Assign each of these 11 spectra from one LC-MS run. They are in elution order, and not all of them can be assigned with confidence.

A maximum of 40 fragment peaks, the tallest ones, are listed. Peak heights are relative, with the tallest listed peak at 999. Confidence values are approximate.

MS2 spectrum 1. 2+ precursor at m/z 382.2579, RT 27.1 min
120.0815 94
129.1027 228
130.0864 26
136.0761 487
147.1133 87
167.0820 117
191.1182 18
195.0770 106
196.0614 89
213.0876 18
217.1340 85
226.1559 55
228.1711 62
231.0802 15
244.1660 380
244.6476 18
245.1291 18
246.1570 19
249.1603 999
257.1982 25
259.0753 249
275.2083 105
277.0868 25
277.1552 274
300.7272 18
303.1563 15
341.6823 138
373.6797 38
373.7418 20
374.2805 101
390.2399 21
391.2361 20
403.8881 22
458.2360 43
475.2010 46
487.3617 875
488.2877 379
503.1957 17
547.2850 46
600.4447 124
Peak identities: {"y1 +K": 147.11, "y2 +K": 275.21, "y3 +V": 374.28, "y4 +L": 487.36, "y5 +I": 600.44, "y5++": 300.73, "b2 +YI": 277.16, "b3 +L": 390.24, "y1-H2O": 129.10, "y1-NH3": 130.09, "y2-H2O": 257.20, "a2": 249.16, "prec-NH3++": 373.74, "internal VK": 228.17, "imm(Y)": 136.08}
Possible sequences:
  YILVKK | 80%
  YIIVKK | 20%
I/L variants: identical fragment masses.

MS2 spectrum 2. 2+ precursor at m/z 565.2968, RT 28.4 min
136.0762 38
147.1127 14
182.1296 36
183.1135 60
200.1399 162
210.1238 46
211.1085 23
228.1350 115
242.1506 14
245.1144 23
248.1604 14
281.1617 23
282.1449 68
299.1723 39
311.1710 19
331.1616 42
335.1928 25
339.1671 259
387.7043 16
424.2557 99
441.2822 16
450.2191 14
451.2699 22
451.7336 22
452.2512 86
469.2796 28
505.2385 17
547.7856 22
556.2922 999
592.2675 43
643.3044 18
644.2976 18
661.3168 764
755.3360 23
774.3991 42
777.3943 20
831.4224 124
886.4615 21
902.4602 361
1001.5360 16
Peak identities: {"y1 +K": 147.11, "y2 +T": 248.16, "y3 +S": 335.19, "y4 +N(+0.98)": 450.22, "y6 +PN": 661.32, "y6++": 331.16, "y7 +L": 774.40, "y7++": 387.70, "y8 +G": 831.42, "y9 +A": 902.46, "y9++": 451.73, "y10 +V": 1001.54, "b2 +QV": 228.14, "b3 +A": 299.17, "b5 +GL": 469.28, "y6-H2O": 643.30, "b2-H2O": 210.12, "b2-NH3": 211.11, "b3-H2O": 281.16, "b3-NH3": 282.14, "b4-NH3": 339.17, "b5-H2O": 451.27, "b5-NH3": 452.25, "b8-H2O": 777.39, "a2": 200.14, "a5": 441.28, "prec-H2O++": 556.29, "internal AGL": 242.15}
Possible sequences:
  QVAGLPNN(+0.98)STK | 95%
Share of listed intensity explained: 89%

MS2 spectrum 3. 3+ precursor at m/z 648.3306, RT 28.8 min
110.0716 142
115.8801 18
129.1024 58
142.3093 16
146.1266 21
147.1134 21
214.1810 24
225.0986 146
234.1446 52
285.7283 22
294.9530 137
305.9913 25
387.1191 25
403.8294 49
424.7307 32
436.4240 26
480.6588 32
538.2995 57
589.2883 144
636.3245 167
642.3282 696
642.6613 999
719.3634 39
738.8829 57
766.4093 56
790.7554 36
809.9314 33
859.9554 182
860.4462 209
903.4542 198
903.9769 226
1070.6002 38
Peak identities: {"y1 +K": 147.11, "y2 +S": 234.14, "y7": 719.36, "y11++": 589.29, "y16++": 859.96, "y17++ +S": 903.45, "b2 +HS": 225.10, "b5 +TIV": 538.30, "b7 +LD": 766.41, "y1-H2O": 129.10, "prec-H2O+++": 642.33, "prec-NH3+++": 642.66, "imm(H)": 110.07}
Possible sequences:
  HSTIVLDTNDKESPTASK | 90%
Share of listed intensity explained: 70%

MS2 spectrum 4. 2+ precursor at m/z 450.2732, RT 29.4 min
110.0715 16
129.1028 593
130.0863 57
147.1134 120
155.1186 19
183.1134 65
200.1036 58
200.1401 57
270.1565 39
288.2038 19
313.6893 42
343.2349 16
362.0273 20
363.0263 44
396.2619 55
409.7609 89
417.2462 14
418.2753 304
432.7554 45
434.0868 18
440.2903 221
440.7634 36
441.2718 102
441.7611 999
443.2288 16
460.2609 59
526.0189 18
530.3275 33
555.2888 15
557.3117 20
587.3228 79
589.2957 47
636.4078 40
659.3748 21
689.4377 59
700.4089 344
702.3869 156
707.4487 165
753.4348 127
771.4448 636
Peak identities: {"y1 +K": 147.11, "y3 +PV": 343.23, "y4 +P": 440.29, "y5 +M(+15.99)": 587.32, "y6 +L": 700.41, "y7 +A": 771.44, "b2 +KA": 200.14, "b4 +LM(+15.99)": 460.26, "b5 +P": 557.31, "b7 +PV": 753.43, "y1-H2O": 129.10, "y1-NH3": 130.09, "y6-CH4SO": 636.41, "y7-CH4SO": 707.45, "b2-NH3": 183.11, "b4-CH4SO": 396.26, "b4-NH3": 443.23, "b5-H2O++": 270.16, "b7-CH4SO": 689.44, "prec-CH4SO++": 418.28, "prec-H2O++": 441.27, "prec-NH3++": 441.76}
Possible sequences:
  KALM(+15.99)PPVK | 99%
Share of listed intensity explained: 85%

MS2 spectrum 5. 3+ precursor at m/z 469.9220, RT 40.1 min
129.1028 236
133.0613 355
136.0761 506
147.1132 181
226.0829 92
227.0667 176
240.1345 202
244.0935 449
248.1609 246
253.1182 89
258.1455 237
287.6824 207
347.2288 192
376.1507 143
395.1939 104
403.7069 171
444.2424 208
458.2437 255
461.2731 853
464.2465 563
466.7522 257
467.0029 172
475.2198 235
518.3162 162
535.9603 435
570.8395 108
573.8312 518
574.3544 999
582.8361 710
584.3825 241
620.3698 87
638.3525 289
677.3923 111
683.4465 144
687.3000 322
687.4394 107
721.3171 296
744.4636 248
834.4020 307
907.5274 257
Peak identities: {"y1 +K": 147.11, "y2 +T": 248.16, "y3 +V": 347.23, "y4 +N": 461.27, "y5 +L": 574.35, "y5++": 287.68, "y6 +L": 687.44, "y7 +G": 744.46, "y8 +Y": 907.53, "y9++ +K": 518.32, "y10++ +E": 582.84, "b2 +DQ": 244.09, "b6": 721.32, "b7 +L": 834.40, "y1-H2O": 129.10, "y4-NH3": 444.24, "y10-H2O++": 573.83, "y11-NH3++": 638.35, "b2-H2O": 226.08, "b2-NH3": 227.07, "prec-NH3+++": 464.25, "internal EK-H2O": 240.13, "internal EK": 258.15, "imm(Y)": 136.08}
Possible sequences:
  DQEKYGLLNVTK | 99%
Share of listed intensity explained: 72%

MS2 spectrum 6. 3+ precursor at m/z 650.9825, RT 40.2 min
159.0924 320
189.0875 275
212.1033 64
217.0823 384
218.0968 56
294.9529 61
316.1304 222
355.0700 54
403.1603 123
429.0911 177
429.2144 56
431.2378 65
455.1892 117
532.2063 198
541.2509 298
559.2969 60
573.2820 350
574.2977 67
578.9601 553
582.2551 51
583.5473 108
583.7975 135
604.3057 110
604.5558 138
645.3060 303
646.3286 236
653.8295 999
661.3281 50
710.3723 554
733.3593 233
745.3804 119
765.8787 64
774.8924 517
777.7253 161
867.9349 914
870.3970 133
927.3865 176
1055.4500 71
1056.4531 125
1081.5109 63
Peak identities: {"y3 +QQR": 431.24, "y4 +Q": 559.30, "y5 +S": 646.33, "y6 +S": 733.36, "y9 +YNA": 1081.51, "y9++": 541.25, "y11++ +PK": 653.83, "y12++ +L": 710.37, "y13++ +E": 774.89, "y14++ +W": 867.93, "y14+++": 578.96, "b2 +SE": 217.08, "b3 +W": 403.16, "b4 +E": 532.21, "a2": 189.09, "prec-NH3+++": 645.31, "internal EW": 316.13, "internal WEL": 429.21, "internal PKYNA": 574.30, "internal PKYNAS": 661.33, "imm(W)": 159.09}
Possible sequences:
  SEWELPKYNASSQQQR | 99%
Share of listed intensity explained: 74%

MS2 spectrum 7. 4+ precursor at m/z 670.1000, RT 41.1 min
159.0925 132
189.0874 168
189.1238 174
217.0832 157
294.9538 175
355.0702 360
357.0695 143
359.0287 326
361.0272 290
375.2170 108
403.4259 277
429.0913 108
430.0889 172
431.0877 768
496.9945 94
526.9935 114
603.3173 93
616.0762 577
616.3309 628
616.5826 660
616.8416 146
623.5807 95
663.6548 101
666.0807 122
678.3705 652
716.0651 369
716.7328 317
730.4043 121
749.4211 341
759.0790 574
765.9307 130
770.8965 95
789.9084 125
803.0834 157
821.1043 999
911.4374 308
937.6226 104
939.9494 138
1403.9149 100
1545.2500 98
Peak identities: {"y12++": 730.40, "y13++ +A": 765.93, "y15+++ +YN": 603.32, "y17+++ +PK": 678.37, "y18+++ +L": 716.07, "y19+++ +E": 759.08, "y20+++ +W": 821.10, "b2 +SE": 217.08, "a2": 189.09, "imm(W)": 159.09}
Possible sequences:
  SEWELPKYNASSQQQREIIKSR | 90%
Share of listed intensity explained: 32%

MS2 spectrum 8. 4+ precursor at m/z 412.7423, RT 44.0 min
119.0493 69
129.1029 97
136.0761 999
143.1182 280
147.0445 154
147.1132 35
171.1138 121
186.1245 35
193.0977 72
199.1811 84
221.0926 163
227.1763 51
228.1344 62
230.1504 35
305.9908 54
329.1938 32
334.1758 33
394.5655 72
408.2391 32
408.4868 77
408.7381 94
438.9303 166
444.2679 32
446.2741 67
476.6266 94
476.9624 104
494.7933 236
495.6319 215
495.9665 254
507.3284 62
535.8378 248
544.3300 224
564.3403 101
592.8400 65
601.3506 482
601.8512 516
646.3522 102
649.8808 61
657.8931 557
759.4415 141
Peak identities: {"y1 +K": 147.11, "y4 +NGK": 446.27, "y6 +AE": 646.35, "y7 +I": 759.44, "y8++ +K": 444.27, "y9++ +T": 494.79, "y10++ +V": 544.33, "y11++ +N": 601.35, "y12++ +L": 657.89, "y12+++": 438.93, "y13+++ +L": 476.63, "y14+++ +G": 495.63, "b2 +YG": 221.09, "b3 +L": 334.18, "b11++": 601.85, "y1-H2O": 129.10, "b11-H2O++": 592.84, "a2": 193.10, "prec-H2O++++": 408.24, "prec-NH3++++": 408.49, "internal GL-CO": 143.12, "internal GL": 171.11, "internal GK": 186.12, "internal LL-CO": 199.18, "internal LL": 227.18, "internal LN": 228.13, "internal TK": 230.15, "imm(Y)": 136.08, "prec-NH3++++ 13C": 408.74, "y13+++ 13C": 476.96, "y14+++ 13C": 495.97}
Possible sequences:
  YGLLNVTKIAENGKK | 99%
Share of listed intensity explained: 87%

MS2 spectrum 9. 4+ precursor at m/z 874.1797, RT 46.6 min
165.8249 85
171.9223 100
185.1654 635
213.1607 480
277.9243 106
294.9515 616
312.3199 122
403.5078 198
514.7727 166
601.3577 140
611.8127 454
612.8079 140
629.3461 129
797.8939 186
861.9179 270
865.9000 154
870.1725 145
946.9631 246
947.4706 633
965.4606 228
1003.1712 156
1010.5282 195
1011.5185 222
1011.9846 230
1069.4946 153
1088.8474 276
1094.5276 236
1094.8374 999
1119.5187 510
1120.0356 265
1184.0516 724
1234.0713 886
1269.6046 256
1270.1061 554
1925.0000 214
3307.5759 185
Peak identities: {"y9": 1010.53, "y11++ +PD": 611.81, "y15++": 861.92, "y17++ +GI": 946.96, "y20++ +TDE": 1119.52, "y21++ +E": 1184.05, "y30+++": 1094.53, "b2 +VL": 213.16, "b6": 601.36, "b10-NH3": 1011.52, "a2": 185.17}
Possible sequences:
  VLSSTINNQAVETDEGIEEEIPDSPGIEKHDK | 90%
Share of listed intensity explained: 36%

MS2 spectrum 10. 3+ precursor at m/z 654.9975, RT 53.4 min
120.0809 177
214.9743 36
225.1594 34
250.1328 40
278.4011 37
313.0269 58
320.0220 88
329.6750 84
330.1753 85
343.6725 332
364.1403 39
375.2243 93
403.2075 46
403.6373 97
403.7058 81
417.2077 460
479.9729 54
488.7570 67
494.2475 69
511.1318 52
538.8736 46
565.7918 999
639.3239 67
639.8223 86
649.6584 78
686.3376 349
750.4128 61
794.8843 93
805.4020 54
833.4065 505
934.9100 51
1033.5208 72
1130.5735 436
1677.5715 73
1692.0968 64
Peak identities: {"y3 +VEK": 375.22, "y6 +FLD": 750.41, "y8++ +PE": 488.76, "y9 +G": 1033.52, "y10 +P": 1130.57, "y10++": 565.79, "y11++ +F": 639.32, "b6": 686.34, "b6++": 343.67, "b7 +F": 833.41, "b7++": 417.21, "b9++ +PG": 494.25, "b14++": 794.88, "imm(F)": 120.08, "y11++ 13C": 639.82}
Possible sequences:
  TRSFGHFPGPEFLDVEK | 90%
Share of listed intensity explained: 76%

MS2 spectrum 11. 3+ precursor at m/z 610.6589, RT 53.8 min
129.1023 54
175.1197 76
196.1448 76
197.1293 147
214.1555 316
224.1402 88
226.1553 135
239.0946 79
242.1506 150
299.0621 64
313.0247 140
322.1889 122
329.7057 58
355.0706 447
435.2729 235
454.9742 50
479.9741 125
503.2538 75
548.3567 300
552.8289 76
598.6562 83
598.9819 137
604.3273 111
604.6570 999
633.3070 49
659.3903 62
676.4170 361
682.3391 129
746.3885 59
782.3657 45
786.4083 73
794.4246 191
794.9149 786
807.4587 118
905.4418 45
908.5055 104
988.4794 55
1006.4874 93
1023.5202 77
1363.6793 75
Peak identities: {"y1 +R": 175.12, "y2 +F": 322.19, "y3 +L": 435.27, "y4 +I": 548.36, "y5 +Q": 676.42, "y6 +M": 807.46, "y7 +T": 908.51, "y11": 1363.68, "y11++": 682.34, "y12++ +K": 746.39, "y13++ +P": 794.91, "b2 +QL": 242.15, "b9": 1023.52, "y5-NH3": 659.39, "y13-NH3++": 786.41, "b2-H2O": 224.14, "b8-NH3": 905.44, "b9-NH3": 1006.49, "b9-H2O++": 503.25, "a2": 214.16, "prec-H2O+++": 604.66, "internal PK": 226.16}
Possible sequences:
  QLPKPN(+0.98)QDTMQILFR | 60%
  QLPKPNQ(+0.98)DTMQILFR | 35%
Same sequence; the site is what is uncertain.

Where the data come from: The sample material stems from Homo sapiens. Digestion enzyme: trypsin. Which fragmentation method? HCD.